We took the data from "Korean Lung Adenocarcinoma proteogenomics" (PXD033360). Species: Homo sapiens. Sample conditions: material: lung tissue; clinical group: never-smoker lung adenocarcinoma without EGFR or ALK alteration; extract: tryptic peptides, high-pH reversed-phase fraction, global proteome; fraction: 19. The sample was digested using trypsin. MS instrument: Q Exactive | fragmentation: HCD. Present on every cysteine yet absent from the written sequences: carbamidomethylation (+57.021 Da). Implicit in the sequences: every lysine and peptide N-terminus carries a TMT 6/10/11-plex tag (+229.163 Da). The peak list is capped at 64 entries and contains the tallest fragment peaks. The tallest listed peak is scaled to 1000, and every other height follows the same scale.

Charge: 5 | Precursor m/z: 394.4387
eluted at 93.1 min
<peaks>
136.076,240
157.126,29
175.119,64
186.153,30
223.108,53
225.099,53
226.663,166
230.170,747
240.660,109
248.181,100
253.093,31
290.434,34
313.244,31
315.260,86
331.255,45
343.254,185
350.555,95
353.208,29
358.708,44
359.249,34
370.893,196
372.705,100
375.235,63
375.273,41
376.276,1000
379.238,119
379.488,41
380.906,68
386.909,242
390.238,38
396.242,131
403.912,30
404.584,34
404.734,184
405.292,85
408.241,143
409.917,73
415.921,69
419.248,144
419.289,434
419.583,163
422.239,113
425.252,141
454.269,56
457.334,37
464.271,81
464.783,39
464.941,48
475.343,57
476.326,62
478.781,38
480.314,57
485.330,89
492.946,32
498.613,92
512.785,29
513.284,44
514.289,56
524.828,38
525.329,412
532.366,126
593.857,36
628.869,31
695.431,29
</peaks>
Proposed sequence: IHKPDHSYGVK (prob. 0.99)
Modifications: only the fixed ones | Elemental formula: C82[13C]12H149N20[15N]3O22 | Calculated mass: 1967.1561 Da | Error: +0.5 ppm | Bond coverage: 9 of 10 | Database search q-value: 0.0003 | Source protein: Collagen alpha-6(VI) chain (COL6A6, A6NMZ7) | Protein's organism: Homo sapiens | Order taken from the database: P4-D5
Ions assigned: 136.076 = Imm-Y; 225.099 = internal-HS; 230.170 = whole tag; 240.660 = b2^2+; 253.093 = internal-DH; 315.260 = a1; 343.254 = b1; 350.555 = b5^3+; 359.249 = y1-NH3; 376.276 = y1; 396.242 = b6^3+; 419.289 = b3^2+; 425.252 = b7^3+; 457.334 = y2-H2O; 475.343 = y2; 480.314 = b2; 498.613 = b9^3+; 525.329 = b5^2+; 532.366 = y3; 593.857 = b6^2+; 695.431 = y4